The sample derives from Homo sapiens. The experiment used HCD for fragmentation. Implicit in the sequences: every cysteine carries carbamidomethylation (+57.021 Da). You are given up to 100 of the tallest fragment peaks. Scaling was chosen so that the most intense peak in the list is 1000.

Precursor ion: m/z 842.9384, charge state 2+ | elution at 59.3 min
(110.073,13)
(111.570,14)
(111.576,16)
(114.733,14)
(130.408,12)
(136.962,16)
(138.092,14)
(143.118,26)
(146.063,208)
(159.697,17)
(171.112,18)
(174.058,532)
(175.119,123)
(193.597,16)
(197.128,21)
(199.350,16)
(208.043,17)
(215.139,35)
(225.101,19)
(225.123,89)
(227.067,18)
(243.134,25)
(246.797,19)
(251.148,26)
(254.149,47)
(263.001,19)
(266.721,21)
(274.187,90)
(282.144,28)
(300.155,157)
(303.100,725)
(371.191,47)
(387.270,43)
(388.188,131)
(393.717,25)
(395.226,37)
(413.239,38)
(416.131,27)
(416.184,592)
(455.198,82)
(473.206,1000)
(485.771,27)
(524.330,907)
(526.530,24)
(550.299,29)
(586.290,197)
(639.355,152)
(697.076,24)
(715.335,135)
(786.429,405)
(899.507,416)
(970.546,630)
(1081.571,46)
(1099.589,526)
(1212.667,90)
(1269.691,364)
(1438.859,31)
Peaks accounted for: 473.206 (b4); 524.330 (y4); 303.100 (b2); 970.546 (y8); 416.184 (b3); 174.058 (b1); 1099.589 (y9); 899.507 (y7); 786.429 (y6); 1269.691 (y11); 146.063 (a1); 586.290 (b5); 300.155 (internal-ELG); 639.355 (y5); 715.335 (b6); 388.188 (a3); 175.119 (y1); 1212.667 (y10); 274.187 (y2); 225.123 (internal-EL-H2O); 455.198 (b4-H2O); 371.191 (internal-GLEA); 1081.571 (y9-H2O); 387.270 (y3); 413.239 (internal-ELGL); 215.139 (internal-EL-CO); 550.299 (y9++); 282.144 (internal-ELG-H2O); 251.148 (internal-HI); 143.118 (internal-LG-CO); 243.134 (internal-EL); 171.112 (internal-LG); 110.073 (H immonium)
ID: [Acetyl]-MELGLEAIFDHIVR - almost certain, 99%
Mods: acetylation on the N-terminus; Molecular formula: C76H121N19O22S; Calculated monoisotopic mass: 1683.8654 Da; Mass error: -1.9 ppm; Intensity explained: 94%; Cleavages seen: 13 of 13; Precursor neutral mass: 1683.862 Da; Residues the ladder does not order: none